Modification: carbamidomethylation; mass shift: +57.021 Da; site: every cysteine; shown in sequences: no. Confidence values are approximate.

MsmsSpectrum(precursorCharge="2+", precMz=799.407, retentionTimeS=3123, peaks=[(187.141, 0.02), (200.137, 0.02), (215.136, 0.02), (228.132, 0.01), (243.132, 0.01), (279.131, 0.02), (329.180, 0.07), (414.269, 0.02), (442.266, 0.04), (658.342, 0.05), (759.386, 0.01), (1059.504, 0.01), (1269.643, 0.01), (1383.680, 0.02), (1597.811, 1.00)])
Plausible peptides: {"TINLPNDATPEDIGK": "fairly high, 90%"}
Modified residues: none
Elemental formula: C68H112N18O26
Monoisotopic mass: 1596.7995 Da
Backbone bonds with an ion: 6 of 14
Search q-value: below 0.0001
Source protein: Vitamin B12-dependent ribonucleotide reductase (CPM_1941, A0A1N5WV52)
Precursor neutral mass: 1596.799 Da
Residues the ladder does not order: T1-I2, N6-A8, P10-K15
Peak assignments: a2 at 187.141 | b2 at 215.136 | b3 at 329.180 | a4 at 414.269 | b4 at 442.266 | y6 at 658.342 | y7 at 759.386 | y10 at 1059.504 | y12 at 1269.643 | y13 at 1383.680 | p at 1597.811

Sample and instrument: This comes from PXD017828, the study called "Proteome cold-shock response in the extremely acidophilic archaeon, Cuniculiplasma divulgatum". Derived from Cuniculiplasma divulgatum. Experimental condition: strain: S5 (JCM 30642T); material: cells; medium: modified DSMZ medium 88. For digestion, trypsin was used.